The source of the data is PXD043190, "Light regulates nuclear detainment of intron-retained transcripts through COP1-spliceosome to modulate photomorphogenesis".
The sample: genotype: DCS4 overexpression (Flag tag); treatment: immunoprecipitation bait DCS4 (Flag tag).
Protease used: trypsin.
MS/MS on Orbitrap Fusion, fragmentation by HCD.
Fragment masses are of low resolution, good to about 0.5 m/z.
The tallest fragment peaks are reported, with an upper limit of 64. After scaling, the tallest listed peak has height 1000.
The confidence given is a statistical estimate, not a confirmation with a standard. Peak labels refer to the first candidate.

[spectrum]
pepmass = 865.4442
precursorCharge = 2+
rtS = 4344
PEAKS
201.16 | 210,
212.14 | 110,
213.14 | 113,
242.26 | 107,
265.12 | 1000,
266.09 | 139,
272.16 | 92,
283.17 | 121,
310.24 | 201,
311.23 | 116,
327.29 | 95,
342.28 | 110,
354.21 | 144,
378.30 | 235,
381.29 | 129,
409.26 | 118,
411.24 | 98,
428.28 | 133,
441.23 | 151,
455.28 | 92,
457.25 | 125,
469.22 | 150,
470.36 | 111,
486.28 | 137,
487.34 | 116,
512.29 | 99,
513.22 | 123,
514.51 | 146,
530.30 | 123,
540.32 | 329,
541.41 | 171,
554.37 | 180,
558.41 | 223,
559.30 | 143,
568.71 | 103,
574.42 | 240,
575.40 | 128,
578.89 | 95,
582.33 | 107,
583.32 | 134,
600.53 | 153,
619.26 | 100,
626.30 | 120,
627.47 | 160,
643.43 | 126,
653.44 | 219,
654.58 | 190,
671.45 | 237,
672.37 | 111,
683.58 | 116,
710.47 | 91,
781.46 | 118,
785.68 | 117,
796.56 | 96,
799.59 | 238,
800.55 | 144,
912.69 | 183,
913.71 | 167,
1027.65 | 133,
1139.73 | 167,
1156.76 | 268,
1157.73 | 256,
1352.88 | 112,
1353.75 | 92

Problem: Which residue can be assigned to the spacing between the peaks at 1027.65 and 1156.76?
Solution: The spacing of 129.11 matches glutamate (E), whose residue mass is 129.04.

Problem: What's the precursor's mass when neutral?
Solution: 1728.874 Da = 2 × (m/z − 1.00728).

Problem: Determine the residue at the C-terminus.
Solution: Methionine (M).

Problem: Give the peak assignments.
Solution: 265.12 (y(2)), 378.30 (y(3)), 574.42 (y(5)), 558.41 (b(6)), 671.45 (b(7)), 799.59 (b(8)), 912.69 (b(9)), 1027.65 (b(10)), 1156.76 (b(11)), 1352.88 (b(13)), 354.21 (b(5)-H2O), 540.32 (b(6)-H2O), 653.44 (b(7)-H2O), 781.46 (b(8)-H2O), 1139.73 (b(11)-NH3), 530.30 (a(6)), 643.43 (a(7)), 672.37 (b(7) iso1), 800.55 (b(8) iso1), 1353.75 (b(13) iso1)

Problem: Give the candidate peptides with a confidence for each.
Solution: AAGATWIQLDEPVLVM(ox), 99%

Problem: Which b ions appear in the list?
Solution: b6, b7, b8, b9, b10, b11 and b13.

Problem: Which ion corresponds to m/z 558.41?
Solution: m/z 558.41 represents b(6), namely the first 6 residues (AAGATW), charge 1+.

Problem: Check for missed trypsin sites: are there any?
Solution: None were missed.

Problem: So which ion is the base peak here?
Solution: That peak, m/z 265.12, is y(2): the last 2 residues (VM), charge 1+.